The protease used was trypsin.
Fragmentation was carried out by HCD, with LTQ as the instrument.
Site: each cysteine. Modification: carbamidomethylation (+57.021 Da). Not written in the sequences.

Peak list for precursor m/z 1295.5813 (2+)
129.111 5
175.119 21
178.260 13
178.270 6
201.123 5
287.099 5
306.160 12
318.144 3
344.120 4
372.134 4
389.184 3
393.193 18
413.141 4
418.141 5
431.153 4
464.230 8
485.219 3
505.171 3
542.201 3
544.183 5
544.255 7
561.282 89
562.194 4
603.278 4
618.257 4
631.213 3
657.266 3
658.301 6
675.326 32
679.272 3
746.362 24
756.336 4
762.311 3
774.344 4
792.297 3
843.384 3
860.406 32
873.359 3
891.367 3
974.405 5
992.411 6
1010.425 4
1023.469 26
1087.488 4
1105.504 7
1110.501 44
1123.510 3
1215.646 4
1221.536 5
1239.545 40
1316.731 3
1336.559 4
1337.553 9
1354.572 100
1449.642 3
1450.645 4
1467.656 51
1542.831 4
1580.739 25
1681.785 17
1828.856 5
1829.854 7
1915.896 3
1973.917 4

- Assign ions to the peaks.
  175.119,y1+ +R
306.160,y2+ +M
393.193,y3+ +S
464.230,y4+ +A
561.282,y5+ +P
675.326,y6+ +N
746.362,y7+ +A
860.406,y8+ +N
1023.469,y9+ +Y
1110.501,y10+ +S
1239.545,y11+ +E
1354.572,y12+ +D
1467.656,y13+ +I
1580.739,y14+ +L
1681.785,y15+ +T
1828.856,y16+ +F
1915.896,y17+ +S
201.123,b2+ +LS
389.184,b4+ +MG
618.257,b7+ +GGN[+0.9840]
762.311,b9+ +GS
1010.425,b11+ +FT
1123.510,b12+ +L
544.255,y5-NH3+
658.301,y6-NH3+
843.384,y8-NH3+
1221.536,y11-H2O+
1336.559,y12-H2O+
1337.553,y12-NH3+
1449.642,y13-H2O+
485.219,b6-H2O+
657.266,b8-H2O+
891.367,b10-H2O+
992.411,b11-H2O+
1105.504,b12-H2O+
287.099,internal-GGGN[+0.9840]
1450.645,y13-H2O+ iso1
1829.854,y16+ iso1

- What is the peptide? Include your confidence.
  LSMGGGN[+0.9840]GSFTLIDESYNANPASMR (high, 98%)